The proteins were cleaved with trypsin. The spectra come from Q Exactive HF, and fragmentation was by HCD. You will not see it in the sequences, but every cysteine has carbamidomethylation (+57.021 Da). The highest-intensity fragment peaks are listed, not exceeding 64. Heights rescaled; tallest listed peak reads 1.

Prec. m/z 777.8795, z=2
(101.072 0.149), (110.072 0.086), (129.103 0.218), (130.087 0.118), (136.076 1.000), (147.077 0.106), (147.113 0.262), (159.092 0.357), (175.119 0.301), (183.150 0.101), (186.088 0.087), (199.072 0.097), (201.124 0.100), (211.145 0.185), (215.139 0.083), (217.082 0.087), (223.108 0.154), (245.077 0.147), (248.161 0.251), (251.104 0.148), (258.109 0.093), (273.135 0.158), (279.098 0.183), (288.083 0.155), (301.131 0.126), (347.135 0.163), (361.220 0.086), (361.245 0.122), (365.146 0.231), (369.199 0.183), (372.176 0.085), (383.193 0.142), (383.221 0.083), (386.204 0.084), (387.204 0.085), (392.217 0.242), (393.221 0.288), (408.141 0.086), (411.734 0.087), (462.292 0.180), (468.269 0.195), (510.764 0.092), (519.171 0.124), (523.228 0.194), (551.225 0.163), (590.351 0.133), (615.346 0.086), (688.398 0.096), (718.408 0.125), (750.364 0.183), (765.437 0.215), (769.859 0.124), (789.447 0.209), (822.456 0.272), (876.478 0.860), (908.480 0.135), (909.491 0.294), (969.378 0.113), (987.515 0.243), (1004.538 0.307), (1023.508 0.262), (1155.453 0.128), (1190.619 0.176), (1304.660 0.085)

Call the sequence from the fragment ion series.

The neutral mass calculated from the precursor m/z 777.8795 and charge 2+ is 1553.744 Da.

y ions read from the C-terminal end; the starting point is water plus a proton (19.018):
y1 147.113: +128.095 = K
y2 248.161: +101.048 = T
y3 361.245: +113.084 = L/I
y4 462.292: +101.047 = T
y5 590.351: +128.059 = Q
y6 718.408: +128.057 = Q
y7 789.447: +71.039 = A
y8 876.478: +87.031 = S
y9 1004.538: +128.060 = Q
y10 1190.619: +186.081 = W
y11 1304.660: +114.041 = N
From: last y ion; to: whole peptide (MH+); difference: 250.09 = a gap consistent with S + Y

With a proton (1.007) as the starting point, the b ladder from the N-terminus reads:
b2 251.104: +250.097 = a gap consistent with S + Y
b3 365.146: +114.042 = N
b4 551.225: +186.079 = W

That gives (250.097 Da)NWQSAQQTLTK; these steps do not settle the rest. Mass does not tell L from I, so L stands for either.

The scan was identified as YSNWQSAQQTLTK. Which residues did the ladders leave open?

250.097: YS, 250.095 by calculation
The peptide's calculated mass is 1553.747 Da.

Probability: 0.99
Assignments:
- 101.072: imm Q
- 129.103: y1-H2O
- 130.087: y1-NH3
- 136.076: imm Y
- 147.113: y1
- 159.092: imm W
- 215.139: int(TL)
- 223.108: a2
- 248.161: y2
- 251.104: b2
- 273.135: int(NW-CO)
- 301.131: int(NW)
- 347.135: b3-H2O
- 361.245: y3
- 365.146: b3
- 462.292: y4
- 523.228: a4
- 551.225: b4
- 590.351: y5
- 718.408: y6
- 789.447: y7
- 876.478: y8
- 987.515: y9-NH3
- 1004.538: y9
- 1190.619: y10
- 1304.660: y11